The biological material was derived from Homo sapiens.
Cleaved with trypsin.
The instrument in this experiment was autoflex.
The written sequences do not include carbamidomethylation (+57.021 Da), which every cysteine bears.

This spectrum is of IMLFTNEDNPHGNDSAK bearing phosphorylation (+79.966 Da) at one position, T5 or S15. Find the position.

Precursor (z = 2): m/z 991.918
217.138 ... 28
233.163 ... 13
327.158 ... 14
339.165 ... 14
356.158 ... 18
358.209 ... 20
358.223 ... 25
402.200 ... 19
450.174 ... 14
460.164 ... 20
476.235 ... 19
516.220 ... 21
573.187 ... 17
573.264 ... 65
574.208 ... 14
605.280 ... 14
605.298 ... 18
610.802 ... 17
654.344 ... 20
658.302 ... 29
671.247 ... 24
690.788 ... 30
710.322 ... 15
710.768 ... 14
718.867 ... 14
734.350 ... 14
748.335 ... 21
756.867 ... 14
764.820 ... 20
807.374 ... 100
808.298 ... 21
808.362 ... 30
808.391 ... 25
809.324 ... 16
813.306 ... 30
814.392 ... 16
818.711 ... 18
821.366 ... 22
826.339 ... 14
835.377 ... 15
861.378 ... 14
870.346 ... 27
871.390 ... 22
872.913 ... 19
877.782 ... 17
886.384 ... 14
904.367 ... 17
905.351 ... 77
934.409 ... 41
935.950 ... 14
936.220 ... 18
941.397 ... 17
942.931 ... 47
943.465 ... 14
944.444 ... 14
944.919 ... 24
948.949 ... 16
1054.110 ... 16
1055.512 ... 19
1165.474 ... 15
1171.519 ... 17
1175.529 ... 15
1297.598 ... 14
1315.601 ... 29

The site is S15, that is, IMLFTNEDNPHGNDS[Phospho]AK. There is a fit between y(6) at 671.247, y(7) at 808.298 and y(8) at 905.351 and S15, and none between y(6) at 671.247, y(7) at 808.298 and y(8) at 905.351 and T5.

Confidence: 0.99
Peak assignments: a(2) at 217.14, b(3) at 358.22, y(4)-H3PO4 at 402.20, int. TNED at 460.16, y(6)-H3PO4 at 573.26, y(6) at 671.25, y(13)-H3PO4^2 at 690.79, y(7)-H3PO4 at 710.32, y(8)-H3PO4 at 807.37, y(7) at 808.30, y(14)^2 at 813.31, y(16)-H3PO4^2 at 886.38, y(8) at 905.35, prec-H3PO4^2 at 942.93, y(11)-H3PO4 at 1165.47, b(10) at 1175.53